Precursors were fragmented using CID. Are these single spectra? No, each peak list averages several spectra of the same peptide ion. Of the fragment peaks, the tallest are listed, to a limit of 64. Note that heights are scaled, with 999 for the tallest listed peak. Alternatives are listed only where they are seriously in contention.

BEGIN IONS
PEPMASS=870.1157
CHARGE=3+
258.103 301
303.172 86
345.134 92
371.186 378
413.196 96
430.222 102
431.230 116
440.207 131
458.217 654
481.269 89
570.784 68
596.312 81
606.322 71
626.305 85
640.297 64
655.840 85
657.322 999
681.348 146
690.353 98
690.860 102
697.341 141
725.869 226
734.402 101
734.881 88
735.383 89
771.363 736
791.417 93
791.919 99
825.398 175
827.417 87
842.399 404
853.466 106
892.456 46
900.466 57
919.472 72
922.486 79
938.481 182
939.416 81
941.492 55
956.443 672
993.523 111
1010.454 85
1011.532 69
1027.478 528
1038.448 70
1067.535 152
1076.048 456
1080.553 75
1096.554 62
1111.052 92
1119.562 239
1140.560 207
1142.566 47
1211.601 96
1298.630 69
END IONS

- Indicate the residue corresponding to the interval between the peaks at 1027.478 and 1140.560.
  The difference is 113.082, which corresponds to leucine or isoleucine (L/I), residue mass 113.084.

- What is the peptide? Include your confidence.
  DAALSPAAQIGTLTSALANANPEQQR 0.99

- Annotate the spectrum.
  b3 at 258.10, y2 at 303.17, b4 at 371.19, a5 at 430.22, y3 at 431.23, b5-H2O at 440.21, b5 at 458.22, int. PAAQI at 481.27, y10^2 at 570.78, b7 at 626.31, y5-NH3 at 640.30, y5 at 657.32, b8 at 697.34, y6 at 771.36, b9 at 825.40, y7 at 842.40, y17^2 at 892.46, b10 at 938.48, y8-NH3 at 939.42, y8 at 956.44, y9-NH3 at 1010.45, y9 at 1027.48, y21-NH3^2 at 1067.54, y21^2 at 1076.05, b12 at 1096.55, y22-NH3^2 at 1111.05, y22^2 at 1119.56, y10 at 1140.56, y11 at 1211.60, y12 at 1298.63